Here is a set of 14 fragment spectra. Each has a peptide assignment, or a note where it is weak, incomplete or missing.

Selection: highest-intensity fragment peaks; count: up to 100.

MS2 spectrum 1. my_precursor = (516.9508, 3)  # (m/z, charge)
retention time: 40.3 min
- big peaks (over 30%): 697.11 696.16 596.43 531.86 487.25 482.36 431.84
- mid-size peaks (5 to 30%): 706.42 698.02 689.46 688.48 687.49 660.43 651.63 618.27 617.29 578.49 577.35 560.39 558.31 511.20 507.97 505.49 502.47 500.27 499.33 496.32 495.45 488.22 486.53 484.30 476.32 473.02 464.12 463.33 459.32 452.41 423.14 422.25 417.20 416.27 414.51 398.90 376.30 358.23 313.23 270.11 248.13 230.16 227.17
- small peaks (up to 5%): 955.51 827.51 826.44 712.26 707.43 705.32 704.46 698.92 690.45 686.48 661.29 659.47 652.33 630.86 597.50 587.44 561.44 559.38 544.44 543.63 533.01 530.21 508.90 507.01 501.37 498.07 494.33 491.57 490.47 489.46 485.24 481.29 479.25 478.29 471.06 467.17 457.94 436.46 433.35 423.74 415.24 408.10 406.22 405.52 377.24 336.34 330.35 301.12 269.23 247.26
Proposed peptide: (tmt)-QEAERENSK(tmt)
Probability: 99%
Calculated monoisotopic mass: 1547.8309 Da
Bond coverage: 8 of 8
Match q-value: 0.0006
Source protein: LIM domain only protein 7 (LMO7, Q8WWI1)
Protein's organism: Homo sapiens
Neutral mass: 1547.831 Da
Marked peaks:
y1: 376.30
y1 M+1: 377.24
b5^2: 422.25
y5^2: 431.84
a2: 459.32
y2: 463.33
b2: 487.25
b2 M+1: 488.22
precursor-H2O^3: 511.20
y7^2: 531.86
b3: 558.31
y3: 577.35
y3 M+1: 578.49
y8^2: 596.43
b4: 687.49
y4: 706.42
y4 M+1: 707.43

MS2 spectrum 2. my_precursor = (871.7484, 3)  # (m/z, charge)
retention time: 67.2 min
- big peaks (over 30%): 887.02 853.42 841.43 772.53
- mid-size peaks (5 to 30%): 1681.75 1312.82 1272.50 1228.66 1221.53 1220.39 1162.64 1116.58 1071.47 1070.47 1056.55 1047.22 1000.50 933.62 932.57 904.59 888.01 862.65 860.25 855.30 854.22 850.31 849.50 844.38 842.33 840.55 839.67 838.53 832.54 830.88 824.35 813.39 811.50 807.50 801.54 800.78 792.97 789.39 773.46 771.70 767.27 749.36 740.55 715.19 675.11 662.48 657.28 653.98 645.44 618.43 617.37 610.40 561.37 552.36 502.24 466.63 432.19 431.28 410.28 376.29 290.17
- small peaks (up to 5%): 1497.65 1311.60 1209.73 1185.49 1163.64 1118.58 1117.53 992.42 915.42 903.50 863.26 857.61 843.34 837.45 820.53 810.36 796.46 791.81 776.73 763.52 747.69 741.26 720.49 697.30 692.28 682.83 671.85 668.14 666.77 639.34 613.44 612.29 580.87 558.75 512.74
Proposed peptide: (tmt)-RGSTTSIPSPQSDGGDPNQPDDR
Probability: 99%
Calculated monoisotopic mass: 2612.2266 Da
Bond coverage: 11 of 22
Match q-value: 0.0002
Source protein: Nucleotidyltransferase MB21D2 (MB21D2, Q8IYB1)
Protein's organism: Homo sapiens
Neutral mass: 2612.223 Da
Marked peaks:
y2: 290.17
b6^2: 410.28
y4: 502.24
y5-H2O: 612.29
y14-H2O^2: 740.55
y14^2: 749.36
b13^2: 772.53
y15^2: 792.97
y7-NH3: 824.35
y7: 841.43
y7 M+1: 842.33
b16^2: 887.02
a7: 904.59
b7: 932.57
b7 M+1: 933.62
b19^2: 1056.55
y10: 1070.47
y10 M+1: 1071.47
b9: 1116.58
b9 M+1: 1117.53
b21^2: 1162.64
y11: 1185.49
b22^2: 1220.39
y12: 1272.50
y14: 1497.65
y16: 1681.75

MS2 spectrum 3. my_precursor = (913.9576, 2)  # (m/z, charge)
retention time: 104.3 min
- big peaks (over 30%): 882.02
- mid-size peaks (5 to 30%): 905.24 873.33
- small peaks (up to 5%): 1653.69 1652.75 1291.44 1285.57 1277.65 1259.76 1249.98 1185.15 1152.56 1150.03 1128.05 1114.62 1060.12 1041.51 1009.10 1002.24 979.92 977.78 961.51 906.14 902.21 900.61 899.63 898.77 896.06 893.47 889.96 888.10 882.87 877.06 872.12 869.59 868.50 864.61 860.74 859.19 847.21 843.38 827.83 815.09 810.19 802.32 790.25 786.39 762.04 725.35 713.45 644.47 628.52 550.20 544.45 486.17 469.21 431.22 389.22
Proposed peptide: (tmt)-NSLQNLSQYPM(ox)MR
Probability: 50%
Competing matches: (tmt)-NSLQNLSQYPMM(ox)R, 40%
Source protein: Protein ITPRID2 (ITPRID2, P28290)
Protein's organism: Homo sapiens
Neutral mass: 1825.901 Da
Marked peaks, assuming the first:
b5: 786.39
b6: 899.63
b6 M+1: 900.61
precursor-H2O^2: 905.24
b8: 1114.62
b9: 1277.65

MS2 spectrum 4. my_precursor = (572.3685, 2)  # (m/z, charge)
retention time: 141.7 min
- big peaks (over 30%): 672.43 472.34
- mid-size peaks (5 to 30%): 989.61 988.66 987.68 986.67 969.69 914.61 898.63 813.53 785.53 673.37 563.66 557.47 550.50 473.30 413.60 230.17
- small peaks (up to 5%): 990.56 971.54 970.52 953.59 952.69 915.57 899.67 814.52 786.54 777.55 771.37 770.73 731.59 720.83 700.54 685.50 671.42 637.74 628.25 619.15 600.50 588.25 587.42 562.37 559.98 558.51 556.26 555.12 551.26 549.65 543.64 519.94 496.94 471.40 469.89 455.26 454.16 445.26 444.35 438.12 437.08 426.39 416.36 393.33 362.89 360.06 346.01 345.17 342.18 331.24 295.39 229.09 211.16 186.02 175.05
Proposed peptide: (tmt)-LTLDLIAR
Probability: 95%
Calculated monoisotopic mass: 1142.7226 Da
Bond coverage: 6 of 7
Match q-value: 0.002
Source protein: Protein phosphatase 1 regulatory subunit 42 (PPP1R42, Q7Z4L9)
Protein's organism: Homo sapiens
Neutral mass: 1142.722 Da
Marked peaks:
y1: 175.05
y2-NH3: 229.09
b2: 444.35
b2 M+1: 445.26
y4: 472.34
y4 M+1: 473.30
b3: 557.47
b3 M+1: 558.51
precursor-H2O^2: 563.66
y5: 587.42
y5 M+1: 588.25
b4: 672.43
b4 M+1: 673.37
y6: 700.54
b5: 785.53
b5 M+1: 786.54
b6: 898.63
b6 M+1: 899.67
b7: 969.69
b7 M+1: 970.52

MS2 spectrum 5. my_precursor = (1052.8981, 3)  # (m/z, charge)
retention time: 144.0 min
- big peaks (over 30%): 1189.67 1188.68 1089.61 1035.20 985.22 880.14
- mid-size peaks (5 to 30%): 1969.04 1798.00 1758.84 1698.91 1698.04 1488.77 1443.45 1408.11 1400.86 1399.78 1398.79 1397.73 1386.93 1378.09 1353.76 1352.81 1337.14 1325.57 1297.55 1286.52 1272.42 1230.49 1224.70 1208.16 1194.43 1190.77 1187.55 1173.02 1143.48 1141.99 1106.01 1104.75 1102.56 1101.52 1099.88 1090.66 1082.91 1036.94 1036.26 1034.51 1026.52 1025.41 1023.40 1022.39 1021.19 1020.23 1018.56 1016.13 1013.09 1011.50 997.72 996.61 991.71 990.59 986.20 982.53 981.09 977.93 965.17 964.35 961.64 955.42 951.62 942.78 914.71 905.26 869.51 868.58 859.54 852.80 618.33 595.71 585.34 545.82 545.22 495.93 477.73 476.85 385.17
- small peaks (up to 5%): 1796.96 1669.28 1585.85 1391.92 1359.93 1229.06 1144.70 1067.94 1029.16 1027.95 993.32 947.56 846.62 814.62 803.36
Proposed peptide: (tmt)-NLSMDSLVVPLPNTSESFQPVSTVLPR
Probability: 90%
Calculated monoisotopic mass: 3155.6739 Da
Bond coverage: 11 of 26
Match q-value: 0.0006
Source protein: Transmembrane protein 200A (TMEM200A, Q86VY9)
Protein's organism: Homo sapiens
Neutral mass: 3155.672 Da
Marked peaks:
y3: 385.17
b7^2: 495.93
y5: 585.34
b6-H2O: 859.54
y8: 868.58
y8 M+1: 869.51
y16^2: 880.14
b16^2: 964.35
y18^2: 985.22
b7: 990.59
b7 M+1: 991.71
y9: 996.61
y9 M+1: 997.72
y19^2: 1034.51
b8: 1089.61
b8 M+1: 1090.66
b9: 1188.68
b9 M+1: 1189.67
b23^2: 1337.14
b24^2: 1386.93
b11: 1398.79
b11 M+1: 1399.78
b25^2: 1443.45
y16: 1758.84
y18: 1969.04

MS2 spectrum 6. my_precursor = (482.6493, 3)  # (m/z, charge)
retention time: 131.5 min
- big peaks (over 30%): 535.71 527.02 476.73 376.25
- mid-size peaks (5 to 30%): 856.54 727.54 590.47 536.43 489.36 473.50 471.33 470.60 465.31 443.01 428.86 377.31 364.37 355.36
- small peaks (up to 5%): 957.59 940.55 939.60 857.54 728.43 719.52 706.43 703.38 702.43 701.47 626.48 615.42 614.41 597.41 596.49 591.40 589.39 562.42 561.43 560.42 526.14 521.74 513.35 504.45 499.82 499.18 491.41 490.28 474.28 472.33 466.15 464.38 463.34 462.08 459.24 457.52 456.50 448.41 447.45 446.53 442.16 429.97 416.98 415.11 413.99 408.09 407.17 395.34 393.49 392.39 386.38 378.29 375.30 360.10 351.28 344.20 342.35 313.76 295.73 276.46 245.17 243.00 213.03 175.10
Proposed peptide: (tmt)-TAVLLETLK(tmt)
Probability: 45%
Competing matches: (tmt)-TAVLLTELK(tmt), 25%
Neutral mass: 1444.926 Da
Marked peaks, assuming the first:
y3^2: 295.73
y4-H2O^2: 351.28
b5-H2O^2: 355.36
b5^2: 364.37
y1: 376.25
y1 M+1: 377.31
b6^2: 428.86
b7-H2O^2: 470.60
y2-H2O: 471.33
precursor-H2O^3: 476.73
y2: 489.36
y2 M+1: 490.28
b8-H2O^2: 527.02
b8^2: 535.71
y3: 590.47
y3 M+1: 591.40
b4: 614.41
b4 M+1: 615.42
y4-H2O: 701.47
y4: 719.52
b5: 727.54
b5 M+1: 728.43
b6: 856.54
b6 M+1: 857.54
b7-H2O: 939.60
b7-H2O M+1: 940.55

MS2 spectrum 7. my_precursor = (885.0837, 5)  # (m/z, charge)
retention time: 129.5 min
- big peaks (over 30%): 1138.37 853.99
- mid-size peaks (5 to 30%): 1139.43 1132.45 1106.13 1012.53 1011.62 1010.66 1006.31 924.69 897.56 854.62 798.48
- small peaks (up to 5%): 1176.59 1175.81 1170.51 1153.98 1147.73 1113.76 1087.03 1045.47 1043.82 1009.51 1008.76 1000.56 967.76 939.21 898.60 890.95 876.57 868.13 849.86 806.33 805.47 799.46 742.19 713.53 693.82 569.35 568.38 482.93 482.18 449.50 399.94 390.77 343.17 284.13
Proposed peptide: (tmt)-LPETQVLPGEIDETPLSK(tmt)PGHDLASMEDK(tmt)TEK(tmt)
Probability: 90%
Calculated monoisotopic mass: 4420.3859 Da
Bond coverage: 11 of 31
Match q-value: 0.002
Source protein: Protein AHNAK2 (AHNAK2, Q8IVF2)
Protein's organism: Homo sapiens
Neutral mass: 4420.382 Da
Marked peaks:
b3: 569.35
b5: 798.48
b5 M+1: 799.46
y10^2: 805.47
y18^3: 890.95
b6: 897.56
b6 M+1: 898.60
y19^3: 924.69
y20^3: 967.76
y21^3: 1006.31
y14^2: 1008.76
b7: 1010.66
b7 M+1: 1011.62
y22^3: 1043.82
y25^3: 1138.37
y26^3: 1175.81

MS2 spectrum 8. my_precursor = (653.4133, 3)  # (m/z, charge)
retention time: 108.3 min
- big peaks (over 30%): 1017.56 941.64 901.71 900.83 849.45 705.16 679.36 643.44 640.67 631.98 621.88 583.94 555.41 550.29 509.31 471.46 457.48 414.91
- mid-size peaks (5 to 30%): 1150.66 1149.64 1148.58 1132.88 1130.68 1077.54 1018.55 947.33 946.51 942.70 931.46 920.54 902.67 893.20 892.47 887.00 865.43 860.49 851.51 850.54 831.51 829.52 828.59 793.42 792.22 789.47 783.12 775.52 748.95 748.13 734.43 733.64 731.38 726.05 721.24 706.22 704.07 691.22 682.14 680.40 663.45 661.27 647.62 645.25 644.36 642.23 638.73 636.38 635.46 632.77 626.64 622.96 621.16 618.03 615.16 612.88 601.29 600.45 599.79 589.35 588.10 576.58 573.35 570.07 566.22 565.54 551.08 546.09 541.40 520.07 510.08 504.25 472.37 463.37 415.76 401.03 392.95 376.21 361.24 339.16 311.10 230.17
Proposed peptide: (tmt)-K(tmt)LQLPAGLESSK(tmt)
Probability: 99%
Calculated monoisotopic mass: 1957.2180 Da
Bond coverage: 9 of 11
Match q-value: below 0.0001
Source protein: Protein FAM171A1 (FAM171A1, Q5VUB5)
Protein's organism: Homo sapiens
Neutral mass: 1957.218 Da
Marked peaks:
y1: 376.21
b3^2: 414.91
y2: 463.37
b4^2: 471.46
y8^2: 509.31
b5^2: 520.07
y3: 550.29
b6^2: 555.41
b7^2: 583.94
b8^2: 640.67
precursor-H2O^3: 647.62
y4: 679.36
y4 M+1: 680.40
b9^2: 705.16
b11^2: 792.22
b3: 828.59
y6: 849.45
y6 M+1: 850.54
y7: 920.54
b4: 941.64
b4 M+1: 942.70
y8: 1017.56
y8 M+1: 1018.55
y9: 1130.68

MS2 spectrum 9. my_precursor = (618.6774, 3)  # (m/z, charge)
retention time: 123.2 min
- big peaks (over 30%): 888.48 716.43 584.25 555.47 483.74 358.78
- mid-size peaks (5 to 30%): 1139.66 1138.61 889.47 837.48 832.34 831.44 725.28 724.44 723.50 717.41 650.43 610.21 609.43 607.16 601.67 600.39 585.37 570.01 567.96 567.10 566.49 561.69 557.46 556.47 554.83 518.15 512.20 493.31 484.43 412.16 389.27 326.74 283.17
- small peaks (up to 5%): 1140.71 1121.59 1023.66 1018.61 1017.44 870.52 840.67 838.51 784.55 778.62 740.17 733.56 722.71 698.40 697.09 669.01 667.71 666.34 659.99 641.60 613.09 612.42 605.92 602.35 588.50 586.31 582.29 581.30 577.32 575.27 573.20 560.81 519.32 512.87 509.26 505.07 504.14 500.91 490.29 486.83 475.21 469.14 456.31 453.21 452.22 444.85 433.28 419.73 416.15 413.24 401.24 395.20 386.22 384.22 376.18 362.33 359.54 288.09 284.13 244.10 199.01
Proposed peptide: (tmt)-LLVPANEGDPTETLR
Probability: 99%
Calculated monoisotopic mass: 1853.0097 Da
Bond coverage: 8 of 14
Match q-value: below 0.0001
Source protein: Tumor necrosis factor receptor superfamily member 10B (TNFRSF10B, O14763)
Protein's organism: Homo sapiens
Neutral mass: 1853.010 Da
Marked peaks:
y6^2: 358.78
y3: 389.27
b2: 456.31
b7^2: 483.74
y9^2: 509.26
b8^2: 512.20
b3: 555.47
b3 M+1: 556.47
y10^2: 566.49
b10-H2O^2: 609.43
y12^2: 650.43
y6-H2O: 698.40
y6: 716.43
y6 M+1: 717.41
b5: 723.50
b5 M+1: 724.44
y7: 831.44
y7 M+1: 832.34
b6: 837.48
b6 M+1: 838.51
y8: 888.48
y8 M+1: 889.47
y9: 1017.44
y9 M+1: 1018.61
b8: 1023.66
b9: 1138.61
b9 M+1: 1139.66

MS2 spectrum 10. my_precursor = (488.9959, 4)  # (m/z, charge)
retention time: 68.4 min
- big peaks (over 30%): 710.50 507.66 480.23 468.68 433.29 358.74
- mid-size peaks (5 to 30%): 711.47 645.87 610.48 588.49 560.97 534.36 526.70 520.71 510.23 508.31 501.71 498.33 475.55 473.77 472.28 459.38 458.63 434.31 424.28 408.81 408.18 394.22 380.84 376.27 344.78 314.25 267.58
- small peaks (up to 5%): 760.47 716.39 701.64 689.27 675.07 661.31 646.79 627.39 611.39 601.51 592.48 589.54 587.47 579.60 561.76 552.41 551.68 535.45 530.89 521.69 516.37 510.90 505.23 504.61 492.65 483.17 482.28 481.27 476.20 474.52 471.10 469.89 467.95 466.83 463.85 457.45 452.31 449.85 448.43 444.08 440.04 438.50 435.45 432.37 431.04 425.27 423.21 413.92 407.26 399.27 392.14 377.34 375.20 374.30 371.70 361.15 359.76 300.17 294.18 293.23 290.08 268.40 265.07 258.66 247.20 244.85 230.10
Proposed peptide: (tmt)-GHYEVTGSDDETGK(tmt)
Probability: 99%
Calculated monoisotopic mass: 1951.9529 Da
Bond coverage: 8 of 13
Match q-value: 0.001
Source protein: Neuroblast differentiation-associated protein AHNAK (AHNAK, Q09666)
Protein's organism: Homo sapiens
Neutral mass: 1951.954 Da
Marked peaks:
b4^2: 358.74
y1: 376.27
y1 M+1: 377.34
b5^2: 408.18
b2: 424.28
b2 M+1: 425.27
y2: 433.29
y2 M+1: 434.31
y3: 534.36
y3 M+1: 535.45
y9-H2O^2: 560.97
b9^2: 588.49
y10-H2O^2: 610.48
b10^2: 645.87
b11^2: 710.50
b4: 716.39

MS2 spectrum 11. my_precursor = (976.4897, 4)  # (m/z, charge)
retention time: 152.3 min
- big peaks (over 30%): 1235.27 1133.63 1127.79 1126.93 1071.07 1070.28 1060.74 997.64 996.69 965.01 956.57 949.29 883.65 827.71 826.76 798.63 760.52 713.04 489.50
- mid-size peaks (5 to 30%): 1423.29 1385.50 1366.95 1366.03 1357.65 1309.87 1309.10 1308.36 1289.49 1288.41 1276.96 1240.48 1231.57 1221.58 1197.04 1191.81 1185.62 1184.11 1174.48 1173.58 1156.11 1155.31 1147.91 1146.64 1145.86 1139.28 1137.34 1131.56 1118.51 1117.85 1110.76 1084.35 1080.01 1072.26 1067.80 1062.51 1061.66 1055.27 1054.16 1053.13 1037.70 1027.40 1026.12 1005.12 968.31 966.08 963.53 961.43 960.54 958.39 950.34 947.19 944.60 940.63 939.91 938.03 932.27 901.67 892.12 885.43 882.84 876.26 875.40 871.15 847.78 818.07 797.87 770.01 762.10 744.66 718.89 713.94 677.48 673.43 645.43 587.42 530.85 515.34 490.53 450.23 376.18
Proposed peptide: (tmt)-LDTNSDGQLDFSEFLNLIGGLAM(ox)AC(cam)HDSFLK(tmt)
Probability: 99%
Calculated monoisotopic mass: 3901.9272 Da
Bond coverage: 14 of 30
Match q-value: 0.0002
Source protein: Protein S100-A11 (S100A11, P31949)
Protein's organism: Homo sapiens
Neutral mass: 3901.930 Da
Marked peaks:
y1: 376.18
y2: 489.50
y2 M+1: 490.53
b4: 673.43
y10^2: 713.04
b5: 760.52
y13^2 or b13^2: 826.76
b6: 875.40
y15^2: 939.91
b15^2: 956.57
y16^2: 996.69
y17^2: 1053.13
b8: 1060.74
b8 M+1: 1061.66
b17^2: 1070.28
y18^2 or b18^2: 1126.93
b19^2: 1155.31
b9: 1173.58
b9 M+1: 1174.48
b21^2: 1240.48
y21^2: 1308.36
y22^2: 1366.03

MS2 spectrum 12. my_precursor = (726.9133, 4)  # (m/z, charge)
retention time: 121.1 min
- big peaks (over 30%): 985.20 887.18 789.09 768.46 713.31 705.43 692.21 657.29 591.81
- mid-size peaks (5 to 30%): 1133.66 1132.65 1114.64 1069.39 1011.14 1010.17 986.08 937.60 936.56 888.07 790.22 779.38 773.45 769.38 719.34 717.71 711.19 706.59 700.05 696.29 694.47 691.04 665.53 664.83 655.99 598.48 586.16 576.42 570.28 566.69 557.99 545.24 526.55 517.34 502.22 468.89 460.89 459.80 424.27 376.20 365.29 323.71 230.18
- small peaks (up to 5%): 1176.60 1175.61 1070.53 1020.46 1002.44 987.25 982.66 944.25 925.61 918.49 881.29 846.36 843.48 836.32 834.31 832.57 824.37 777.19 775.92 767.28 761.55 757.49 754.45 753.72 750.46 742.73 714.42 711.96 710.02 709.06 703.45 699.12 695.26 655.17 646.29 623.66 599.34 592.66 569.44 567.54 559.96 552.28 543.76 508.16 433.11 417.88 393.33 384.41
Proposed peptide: (tmt)-AAPTPTPAPVPVPVPLPAPAPAPHGEAR
Probability: 90%
Calculated monoisotopic mass: 2903.6224 Da
Bond coverage: 9 of 27
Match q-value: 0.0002
Source protein: Msx2-interacting protein (SPEN, Q96T58)
Protein's organism: Homo sapiens
Neutral mass: 2903.624 Da
Marked peaks:
b9^2: 517.34
y16^3: 526.55
b4: 570.28
y18^3: 591.81
y20^3: 657.29
y14^2: 691.04
y22^3: 713.31
y7-H2O: 719.34
b6-H2O: 750.46
b6: 768.46
b6 M+1: 769.38
y24^3: 779.38
y16^2: 789.09
y8: 834.31
y18^2: 887.18
b8 or y19^2: 936.56
y20^2: 985.20
y10: 1002.44
y22^2: 1069.39
b10-H2O: 1114.64
b10: 1132.65
b10 M+1: 1133.66

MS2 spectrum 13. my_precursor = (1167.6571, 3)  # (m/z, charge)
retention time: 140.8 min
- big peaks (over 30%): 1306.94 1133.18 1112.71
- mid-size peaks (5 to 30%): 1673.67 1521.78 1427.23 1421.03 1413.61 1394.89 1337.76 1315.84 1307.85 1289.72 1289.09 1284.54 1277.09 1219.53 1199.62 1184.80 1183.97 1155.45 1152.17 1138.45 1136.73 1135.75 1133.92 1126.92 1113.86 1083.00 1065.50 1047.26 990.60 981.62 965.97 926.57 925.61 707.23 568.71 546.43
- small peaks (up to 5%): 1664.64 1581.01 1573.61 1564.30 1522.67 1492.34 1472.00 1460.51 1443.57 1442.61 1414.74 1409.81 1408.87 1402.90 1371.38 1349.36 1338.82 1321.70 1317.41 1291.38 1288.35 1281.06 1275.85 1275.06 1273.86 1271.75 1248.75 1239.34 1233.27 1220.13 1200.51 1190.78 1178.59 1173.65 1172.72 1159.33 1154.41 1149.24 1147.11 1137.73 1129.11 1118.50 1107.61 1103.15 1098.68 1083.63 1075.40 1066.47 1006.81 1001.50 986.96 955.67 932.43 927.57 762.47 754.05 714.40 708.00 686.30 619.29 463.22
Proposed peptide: (tmt)-REVAPPYQGADPILATALASDPIPNPLQK(tmt)
Probability: 90%
Calculated monoisotopic mass: 3499.9444 Da
Bond coverage: 6 of 28
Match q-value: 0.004
Source protein: Tumor necrosis factor receptor superfamily member 1A (TNFRSF1A, P19438)
Protein's organism: Homo sapiens
Neutral mass: 3499.949 Da
Marked peaks:
b11^2: 707.23
y4: 714.40
y6: 925.61
y6 M+1: 926.57
y8: 1135.75
y8 M+1: 1136.73
b21^2: 1183.97
b23^2: 1289.09
y10: 1337.76
y10 M+1: 1338.82
y12: 1521.78
y12 M+1: 1522.67

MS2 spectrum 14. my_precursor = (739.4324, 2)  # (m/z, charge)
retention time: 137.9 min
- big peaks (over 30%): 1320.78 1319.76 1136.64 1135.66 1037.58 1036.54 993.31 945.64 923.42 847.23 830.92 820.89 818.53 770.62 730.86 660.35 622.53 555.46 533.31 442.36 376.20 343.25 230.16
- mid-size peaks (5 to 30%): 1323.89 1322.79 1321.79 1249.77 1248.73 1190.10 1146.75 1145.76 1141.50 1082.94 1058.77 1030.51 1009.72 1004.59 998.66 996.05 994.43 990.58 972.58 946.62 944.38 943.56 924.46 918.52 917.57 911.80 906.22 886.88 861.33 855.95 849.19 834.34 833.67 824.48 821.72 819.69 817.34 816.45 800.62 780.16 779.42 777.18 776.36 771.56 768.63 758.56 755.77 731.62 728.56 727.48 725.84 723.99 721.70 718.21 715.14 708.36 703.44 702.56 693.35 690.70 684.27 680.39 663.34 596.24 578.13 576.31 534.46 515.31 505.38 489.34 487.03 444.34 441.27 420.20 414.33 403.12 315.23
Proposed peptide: (tmt)-LVIFNELSSAR
Probability: 99%
Calculated monoisotopic mass: 1476.8503 Da
Bond coverage: 8 of 10
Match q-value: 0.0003
Source protein: Integrator complex subunit 1 (INTS1, Q8N201)
Protein's organism: Homo sapiens
Neutral mass: 1476.850 Da
Marked peaks:
a1 or y3-H2O: 315.23
b1: 343.25
a2: 414.33
y4: 420.20
b2: 442.36
y5-H2O: 515.31
y5: 533.31
y5 M+1: 534.46
b3: 555.46
b4: 702.56
b4 M+1: 703.44
y7: 776.36
b5: 816.45
y8: 923.42
y8 M+1: 924.46
b6: 945.64
b6 M+1: 946.62
y9: 1036.54
y9 M+1: 1037.58
b7: 1058.77
y10: 1135.66
y10 M+1: 1136.64
b8: 1145.76

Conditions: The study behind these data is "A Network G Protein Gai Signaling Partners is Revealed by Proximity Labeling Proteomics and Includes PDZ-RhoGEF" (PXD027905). Material from Homo sapiens was analysed. Digestion of the proteins employed trypsin. MS2 spectra: CID, acquired on Orbitrap Fusion. Low-resolution MS/MS; allow 0.5 m/z on fragment masses.